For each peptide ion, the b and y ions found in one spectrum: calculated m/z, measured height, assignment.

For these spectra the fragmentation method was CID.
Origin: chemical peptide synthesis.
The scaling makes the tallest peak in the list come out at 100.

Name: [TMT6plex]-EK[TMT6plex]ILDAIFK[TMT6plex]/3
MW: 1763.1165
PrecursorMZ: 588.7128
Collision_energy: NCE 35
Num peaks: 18
359.213 9 b1
376.276 8 y1
415.281 13 b3^2
471.823 15 b4^2
523.344 26 y2
529.337 100 b5^2
564.855 32 b6^2
621.397 22 b7^2
636.428 8 y3
694.931 6 b8^2
703.463 9 y8^2
707.465 45 y4
822.492 10 y5
935.576 4 y6
1048.660 1 y7
1057.666 2 b5
1128.703 1 b6
1241.787 1 b7

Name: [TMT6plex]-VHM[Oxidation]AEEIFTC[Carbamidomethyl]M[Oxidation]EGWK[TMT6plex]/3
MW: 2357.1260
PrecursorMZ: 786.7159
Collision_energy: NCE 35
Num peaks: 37
307.170 1 b3^2
329.239 5 b1
342.689 5 b4^2
374.713 1 y4^2
376.276 64 y1
407.210 9 b5^2
448.231 3 y5^2
466.298 10 b2
471.731 53 b6^2
528.273 84 b7^2
562.355 78 y2
578.770 14 y7^2
601.807 34 b8^2
613.333 4 b3
619.377 95 y3
652.331 46 b9^2
684.370 5 b4
708.846 13 y9^2
732.347 15 b10^2
748.419 36 y4
773.368 6 y10^2
805.864 14 b11^2
813.413 5 b5
870.386 100 b12^2
873.407 2 y12^2
895.455 27 y5
898.896 48 b13^2
942.455 13 b6
946.925 2 y13^2
991.936 60 b14^2
1015.455 5 y14^2
1055.539 59 b7
1156.533 30 y7
1202.608 21 b8
1303.601 18 y8
1416.685 9 y9
1463.686 2 b10

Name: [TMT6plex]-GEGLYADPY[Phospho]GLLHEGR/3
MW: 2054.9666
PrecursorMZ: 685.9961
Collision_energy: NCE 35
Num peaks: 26
232.140 4 y2
361.183 5 y3
391.219 2 y7^2
416.234 2 b2
473.256 2 b3
498.242 11 y4
512.734 7 y8^2
561.261 100 y9^2
586.340 15 b4
611.326 9 y5
618.774 14 y10^2
654.293 6 y11^2
724.410 2 y6
735.824 2 y12^2
749.403 12 b5
781.432 8 y7
792.366 1 y13^2
820.440 16 b6
848.403 5 b13^2
912.924 10 b14^2
935.467 73 b7
941.435 2 b15^2
1024.461 3 y8
1121.514 11 y9
1236.541 2 y10
1332.571 1 b10

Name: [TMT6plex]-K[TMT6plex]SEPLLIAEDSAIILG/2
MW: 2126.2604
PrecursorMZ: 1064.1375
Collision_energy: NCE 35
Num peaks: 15
587.428 2 b1
655.926 2 b8^2
720.447 6 b9^2
777.961 22 b10^2
803.503 4 b3
821.477 17 b11^2
856.995 60 b12^2
913.537 100 b13^2
970.079 80 b14^2
1013.640 2 b5
1026.621 26 b15^2
1126.724 3 b6
1239.808 6 b7
1310.845 2 b8
1439.887 1 b9

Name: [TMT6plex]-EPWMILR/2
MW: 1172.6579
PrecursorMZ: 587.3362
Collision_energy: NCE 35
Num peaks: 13
175.119 8 y1
288.203 2 y2
359.213 48 b1
359.707 5 y5^2
401.287 2 y3
456.266 2 b2
532.328 33 y4
642.345 10 b3
718.407 3 y5
773.385 36 b4
815.460 100 y6
886.469 40 b5
999.553 26 b6

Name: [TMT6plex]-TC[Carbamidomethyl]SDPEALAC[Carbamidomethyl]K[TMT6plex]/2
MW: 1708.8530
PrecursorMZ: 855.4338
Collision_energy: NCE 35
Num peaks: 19
331.218 2 b1
376.276 3 y1
491.249 2 b2
536.306 9 y2
578.281 3 b3
607.344 8 y3
693.307 100 b4
720.428 5 y4
791.465 12 y5
919.403 6 b6
920.507 3 y6
990.440 6 b7
1017.560 92 y7
1103.524 5 b8
1132.587 3 y8
1174.561 5 b9
1219.619 3 y9
1334.592 2 b10
1379.650 3 y10